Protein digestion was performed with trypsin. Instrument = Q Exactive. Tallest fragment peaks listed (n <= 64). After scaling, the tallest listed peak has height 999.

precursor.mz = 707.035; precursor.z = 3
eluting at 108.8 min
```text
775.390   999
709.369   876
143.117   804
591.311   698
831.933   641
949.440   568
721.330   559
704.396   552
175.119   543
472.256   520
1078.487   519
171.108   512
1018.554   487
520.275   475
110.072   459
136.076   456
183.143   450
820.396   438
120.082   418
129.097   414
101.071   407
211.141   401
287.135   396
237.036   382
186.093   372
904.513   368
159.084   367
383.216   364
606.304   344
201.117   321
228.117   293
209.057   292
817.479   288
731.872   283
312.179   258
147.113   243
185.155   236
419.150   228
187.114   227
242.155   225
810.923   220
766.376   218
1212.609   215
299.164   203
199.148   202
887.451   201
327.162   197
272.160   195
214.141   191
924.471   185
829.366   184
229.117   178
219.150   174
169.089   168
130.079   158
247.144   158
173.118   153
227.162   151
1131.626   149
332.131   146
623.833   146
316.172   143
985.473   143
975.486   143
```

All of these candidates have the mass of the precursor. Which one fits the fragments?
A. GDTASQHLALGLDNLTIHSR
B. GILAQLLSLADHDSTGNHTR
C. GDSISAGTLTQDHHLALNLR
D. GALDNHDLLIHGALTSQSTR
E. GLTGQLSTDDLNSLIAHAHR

E fits best. Per candidate, the matched b and y ions number 1 for A, 1 for B, 1 for C, 1 for D and 15 for E.

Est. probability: 0.99
Peaks accounted for: 101.071 (Q immonium) | 110.072 (H immonium) | 143.117 (a(2)) | 175.119 (y(1)) | 272.160 (b(3)) | 287.135 (int TGQ) | 312.179 (y(2)) | 383.216 (y(3)) | 520.275 (y(4)) | 591.311 (y(5)) | 623.833 (y(11)²⁺) | 704.396 (y(6)) | 731.872 (y(13)²⁺) | 766.376 (y(14)-H2O²⁺) | 775.390 (y(14)²⁺) | 817.479 (y(7)) | 831.933 (y(15)²⁺) | 887.451 (y(16)-NH3²⁺) | 904.513 (y(8)) | 924.471 (y(17)²⁺) | 1018.554 (y(9))